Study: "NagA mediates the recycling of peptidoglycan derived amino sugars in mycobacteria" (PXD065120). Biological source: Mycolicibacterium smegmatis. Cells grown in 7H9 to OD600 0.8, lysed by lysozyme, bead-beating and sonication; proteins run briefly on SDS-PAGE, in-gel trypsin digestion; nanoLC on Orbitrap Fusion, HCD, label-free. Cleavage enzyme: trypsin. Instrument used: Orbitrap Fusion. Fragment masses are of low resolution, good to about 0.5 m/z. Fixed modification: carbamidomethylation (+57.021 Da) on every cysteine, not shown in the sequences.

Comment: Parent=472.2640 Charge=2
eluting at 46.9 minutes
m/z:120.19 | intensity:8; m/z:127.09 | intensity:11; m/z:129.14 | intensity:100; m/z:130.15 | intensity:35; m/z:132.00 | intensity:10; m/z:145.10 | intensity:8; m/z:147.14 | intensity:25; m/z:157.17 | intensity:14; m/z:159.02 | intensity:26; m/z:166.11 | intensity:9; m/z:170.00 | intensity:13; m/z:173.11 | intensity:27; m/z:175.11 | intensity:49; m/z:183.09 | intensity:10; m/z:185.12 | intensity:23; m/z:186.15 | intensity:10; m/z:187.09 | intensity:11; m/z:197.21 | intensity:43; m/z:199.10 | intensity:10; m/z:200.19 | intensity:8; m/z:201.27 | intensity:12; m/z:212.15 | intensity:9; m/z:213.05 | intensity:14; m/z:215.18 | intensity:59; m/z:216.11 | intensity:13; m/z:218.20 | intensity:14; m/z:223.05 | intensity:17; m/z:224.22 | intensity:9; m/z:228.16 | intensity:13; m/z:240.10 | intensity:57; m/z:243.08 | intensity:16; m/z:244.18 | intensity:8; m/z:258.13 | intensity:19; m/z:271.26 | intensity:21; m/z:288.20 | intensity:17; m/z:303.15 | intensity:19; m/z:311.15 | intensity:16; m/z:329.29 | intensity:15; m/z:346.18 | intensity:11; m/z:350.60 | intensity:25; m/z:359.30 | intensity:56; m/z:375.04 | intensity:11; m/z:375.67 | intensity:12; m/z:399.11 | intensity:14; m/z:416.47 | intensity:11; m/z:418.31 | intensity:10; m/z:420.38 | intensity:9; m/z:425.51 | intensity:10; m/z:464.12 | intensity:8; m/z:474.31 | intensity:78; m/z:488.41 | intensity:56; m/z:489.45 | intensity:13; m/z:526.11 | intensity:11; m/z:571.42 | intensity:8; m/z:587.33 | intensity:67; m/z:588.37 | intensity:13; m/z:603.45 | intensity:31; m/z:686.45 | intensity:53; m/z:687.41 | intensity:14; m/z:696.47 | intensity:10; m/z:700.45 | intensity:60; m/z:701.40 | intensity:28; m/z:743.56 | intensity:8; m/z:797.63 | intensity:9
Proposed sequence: EQVLDALR
Confidence in the match: near certain
PTMs: none | Mass error: +0.0 ppm | Backbone bonds with an ion: 6 of 7 | Neutral mass: 942.513 Da
Annotated peaks: [(157.17, "y1-H2O"), (175.11, "y1"), (240.10, "b2-H2O"), (258.13, "b2"), (288.20, "y2"), (329.29, "a3"), (359.30, "y3"), (474.31, "y4"), (587.33, "y5"), (588.37, "y5 isotope"), (686.45, "y6"), (687.41, "y6 isotope")]